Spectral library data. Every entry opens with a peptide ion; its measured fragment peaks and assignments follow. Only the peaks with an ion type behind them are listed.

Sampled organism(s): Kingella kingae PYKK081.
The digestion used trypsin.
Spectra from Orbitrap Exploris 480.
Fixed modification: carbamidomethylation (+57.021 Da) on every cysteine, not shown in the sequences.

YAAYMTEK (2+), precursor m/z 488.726
129.102	10	y1-H2O
130.087	5	y1-NH3
136.076	100	imm Y
147.113	12	y1
207.113	39	a2
235.108	23	b2
258.145	4	y2-H2O
276.158	3	y2
306.145	3	b3
359.197	2	y3-H2O
377.206	13	y3
508.247	9	y4
671.312	7	y5
724.342	3	y6-H2O
742.347	28	y6
813.381	18	y7
Conf.: 0.99

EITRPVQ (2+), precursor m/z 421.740
129.066	13	y1-H2O
130.050	46	y1-NH3
147.077	55	y1
169.134	22	internal PV-CO
197.129	54	internal PV
215.139	52	a2
225.124	4	b2-H2O
246.146	4	y2
258.156	6	internal TR
326.171	9	b3-H2O
343.198	12	y3
454.278	12	internal TRPV
482.273	62	b4-H2O
499.298	20	y4
579.328	4	b5-H2O
583.322	11	y5-NH3
600.347	100	y5
668.411	7	a6
678.395	33	b6-H2O
696.407	3	b6
713.434	5	y6
Conf.: 0.99

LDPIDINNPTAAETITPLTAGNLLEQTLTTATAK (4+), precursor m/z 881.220
147.113	13	y1
183.150	27	internal PI-CO
187.109	12	y4-NH3++
211.145	17	internal PI
215.139	19	internal TI
229.118	12	b2
294.182	15	internal ITP-H2O
312.192	17	internal ITP
319.198	20	y3
326.171	36	b3
390.237	14	y4
439.251	17	b4
491.282	23	y5
554.287	43	b5
592.329	51	y6
667.366	87	b6
705.413	30	y7
781.398	17	b7
806.462	47	y8
895.448	43	b8
934.520	52	y9
1063.572	100	y10
1164.593	13	b11
1176.642	52	y11
1460.789	15	y14
1825.998	23	y18-NH3
1843.030	67	y18
1944.069	21	y19
Conf.: 0.99

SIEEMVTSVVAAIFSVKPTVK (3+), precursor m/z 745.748
129.103	11	y1-H2O
147.113	6	y1
159.112	9	internal SV-CO
169.098	9	internal SV-H2O
173.128	100	a2
187.109	9	internal SV
201.123	35	b2
259.092	29	internal EE
270.146	13	internal VTS-H2O
288.155	7	internal VTS
330.166	12	b3
372.124	10	internal EEM-H2O
390.135	9	internal EEM
444.285	19	y4
459.208	10	b4
572.373	7	y5
758.479	13	y7
905.551	30	y8
1018.620	20	y9
1089.673	29	y10
1160.696	22	y11
1259.777	40	y12
1546.921	11	y15
Conf.: 0.99